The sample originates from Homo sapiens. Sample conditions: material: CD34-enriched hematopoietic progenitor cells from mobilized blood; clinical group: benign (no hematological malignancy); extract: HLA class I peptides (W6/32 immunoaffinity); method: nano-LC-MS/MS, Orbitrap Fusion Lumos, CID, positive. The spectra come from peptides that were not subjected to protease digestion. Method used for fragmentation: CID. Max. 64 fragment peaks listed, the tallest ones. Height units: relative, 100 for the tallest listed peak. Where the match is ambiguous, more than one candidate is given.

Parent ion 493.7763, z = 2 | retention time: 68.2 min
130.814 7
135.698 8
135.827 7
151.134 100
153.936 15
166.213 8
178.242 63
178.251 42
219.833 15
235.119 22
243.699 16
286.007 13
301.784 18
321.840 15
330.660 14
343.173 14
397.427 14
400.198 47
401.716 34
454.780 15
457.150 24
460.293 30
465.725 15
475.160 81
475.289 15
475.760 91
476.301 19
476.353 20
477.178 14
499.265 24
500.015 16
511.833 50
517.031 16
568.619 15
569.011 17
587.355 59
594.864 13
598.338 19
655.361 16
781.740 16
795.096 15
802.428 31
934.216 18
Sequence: ALFGVVFPH
Assignment confidence: 99%
PTMs: none; Theoretical neutral mass: 985.5385 Da; Error: -0.5 ppm; Bond coverage: 5 of 8; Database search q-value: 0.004; Organism: Homo sapiens; Neutral mass: 985.538 Da; Residues whose order the peaks leave open: A1-L2, F7-H9
Peak assignments: {"587.355": "b6", "400.198": "y3", "401.716": "y7^2", "802.428": "y7", "499.265": "y4", "235.119": "y2-H2O", "598.338": "y5", "655.361": "y6"}